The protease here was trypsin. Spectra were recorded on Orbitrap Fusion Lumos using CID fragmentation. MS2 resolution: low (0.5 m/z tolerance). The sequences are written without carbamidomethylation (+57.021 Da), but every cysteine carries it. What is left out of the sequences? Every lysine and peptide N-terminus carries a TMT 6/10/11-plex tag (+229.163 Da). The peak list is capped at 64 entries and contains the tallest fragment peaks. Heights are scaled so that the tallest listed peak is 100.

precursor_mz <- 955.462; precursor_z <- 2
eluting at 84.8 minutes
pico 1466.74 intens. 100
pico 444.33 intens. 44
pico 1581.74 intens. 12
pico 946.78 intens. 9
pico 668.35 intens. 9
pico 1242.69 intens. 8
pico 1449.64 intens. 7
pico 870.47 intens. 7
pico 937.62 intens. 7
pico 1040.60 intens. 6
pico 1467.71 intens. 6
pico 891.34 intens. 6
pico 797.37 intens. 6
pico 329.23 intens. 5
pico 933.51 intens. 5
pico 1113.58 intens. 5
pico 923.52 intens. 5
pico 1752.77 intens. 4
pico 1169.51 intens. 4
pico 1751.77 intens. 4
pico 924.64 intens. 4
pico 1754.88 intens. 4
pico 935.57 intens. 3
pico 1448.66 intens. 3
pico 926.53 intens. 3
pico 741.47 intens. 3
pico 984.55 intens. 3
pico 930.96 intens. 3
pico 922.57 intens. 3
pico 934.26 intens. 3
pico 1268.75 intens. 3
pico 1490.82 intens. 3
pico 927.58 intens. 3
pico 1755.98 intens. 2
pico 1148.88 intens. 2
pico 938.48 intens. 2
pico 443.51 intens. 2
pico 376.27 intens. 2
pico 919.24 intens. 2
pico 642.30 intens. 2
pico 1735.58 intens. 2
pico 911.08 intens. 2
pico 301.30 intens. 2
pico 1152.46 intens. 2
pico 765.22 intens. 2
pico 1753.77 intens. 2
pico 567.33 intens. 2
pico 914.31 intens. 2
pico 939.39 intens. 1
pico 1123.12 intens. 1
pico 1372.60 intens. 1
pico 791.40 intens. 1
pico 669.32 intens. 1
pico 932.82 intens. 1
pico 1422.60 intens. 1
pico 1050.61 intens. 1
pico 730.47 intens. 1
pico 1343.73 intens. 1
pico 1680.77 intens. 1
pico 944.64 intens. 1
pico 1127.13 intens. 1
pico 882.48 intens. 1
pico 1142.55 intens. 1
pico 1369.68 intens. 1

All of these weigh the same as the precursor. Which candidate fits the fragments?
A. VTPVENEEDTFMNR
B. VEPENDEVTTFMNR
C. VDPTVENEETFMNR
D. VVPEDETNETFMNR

Choose C, VDPTVENEETFMNR.

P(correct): 99%
Assigned peaks:
301.30: a1
329.23: b1
444.33: b2
567.33: y4
668.35: y5
669.32: y5 iso1
741.47: b5
797.37: y6
870.47: b6
926.53: y7
927.58: y7 iso1
946.78: p-H2O 2+
984.55: b7
1040.60: y8
1113.58: b8
1169.51: y9
1242.69: b9
1343.73: b10
1448.66: y12-H2O
1449.64: y12-NH3
1466.74: y12
1467.71: y12 iso1
1490.82: b11
1581.74: y13